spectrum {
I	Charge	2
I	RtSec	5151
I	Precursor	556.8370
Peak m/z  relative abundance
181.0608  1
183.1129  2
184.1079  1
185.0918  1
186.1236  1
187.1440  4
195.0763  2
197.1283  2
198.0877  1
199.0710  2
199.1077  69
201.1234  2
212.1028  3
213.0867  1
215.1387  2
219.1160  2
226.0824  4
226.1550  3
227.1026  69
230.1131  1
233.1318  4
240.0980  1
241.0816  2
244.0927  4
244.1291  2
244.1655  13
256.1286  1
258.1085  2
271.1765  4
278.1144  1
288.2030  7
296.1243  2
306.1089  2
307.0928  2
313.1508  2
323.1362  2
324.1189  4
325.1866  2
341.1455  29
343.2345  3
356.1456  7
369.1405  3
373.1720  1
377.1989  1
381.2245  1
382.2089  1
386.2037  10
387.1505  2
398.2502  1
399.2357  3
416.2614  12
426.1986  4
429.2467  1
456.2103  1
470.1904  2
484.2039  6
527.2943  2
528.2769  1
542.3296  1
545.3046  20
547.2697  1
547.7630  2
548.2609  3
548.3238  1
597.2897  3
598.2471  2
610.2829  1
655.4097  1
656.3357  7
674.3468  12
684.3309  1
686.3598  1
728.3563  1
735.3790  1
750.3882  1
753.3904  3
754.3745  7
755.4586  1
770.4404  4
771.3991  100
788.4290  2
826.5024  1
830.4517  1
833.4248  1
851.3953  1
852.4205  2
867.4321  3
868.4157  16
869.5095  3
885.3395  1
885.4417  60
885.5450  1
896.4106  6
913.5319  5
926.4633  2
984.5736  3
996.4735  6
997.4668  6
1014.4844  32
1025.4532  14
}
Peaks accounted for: y2 = 244.1655, y9 = 913.5319, b8 = 770.4404, b9 = 869.5095, y3 = 343.2345, y10 = 984.5736, y2-H2O = 226.1550, b2-NH3 = 183.1129, b5 = 429.2467, b7 = 655.4097, b6 = 542.3296, y8 = 826.5024, p-NH3 2+ = 548.3238, y7 = 755.4586
Proposed peptides:
1. KASAALLDVPK	90%
Mods: none
Calculated monoisotopic mass: 1111.6601 Da
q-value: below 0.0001
Residues whose order the peaks leave open: P10-K11

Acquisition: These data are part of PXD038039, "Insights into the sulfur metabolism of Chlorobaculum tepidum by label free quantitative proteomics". Sample organism: Chlorobaculum tepidum TLS. Conditions of this sample: material: whole cell lysate; time: 40 hours post incubation. The peptides result from digestion with trypsin. Fragmentation used: HCD.